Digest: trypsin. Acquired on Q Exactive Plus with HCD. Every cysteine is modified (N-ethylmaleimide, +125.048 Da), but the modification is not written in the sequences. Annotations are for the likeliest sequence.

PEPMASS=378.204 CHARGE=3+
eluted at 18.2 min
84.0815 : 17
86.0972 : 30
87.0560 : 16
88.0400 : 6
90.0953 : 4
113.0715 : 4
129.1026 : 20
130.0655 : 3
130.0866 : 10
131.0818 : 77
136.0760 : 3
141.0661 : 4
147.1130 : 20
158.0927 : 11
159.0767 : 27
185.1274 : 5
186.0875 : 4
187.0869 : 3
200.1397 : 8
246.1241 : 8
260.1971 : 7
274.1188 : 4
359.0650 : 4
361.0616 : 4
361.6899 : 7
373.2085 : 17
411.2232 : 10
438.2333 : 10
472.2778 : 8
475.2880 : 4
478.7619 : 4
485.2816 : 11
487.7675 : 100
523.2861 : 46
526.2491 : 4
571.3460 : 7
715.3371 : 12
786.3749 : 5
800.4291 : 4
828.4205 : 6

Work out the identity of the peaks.
147.11 = y1, 260.20 = y2, 475.29 = y4, 438.23 = y7++, 487.77 = y8++, 523.29 = y9++, 159.08 = b2, 129.10 = y1-H2O, 130.09 = y1-NH3, 478.76 = y8-H2O++, 141.07 = b2-H2O, 131.08 = a2, 84.08 = immonium K-NH3, 86.10 = immonium L/I, 87.06 = immonium N, 88.04 = immonium D

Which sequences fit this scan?
SAVRDETNLK [secure]

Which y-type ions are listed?
y1, y2, y4, y7, y8 and y9.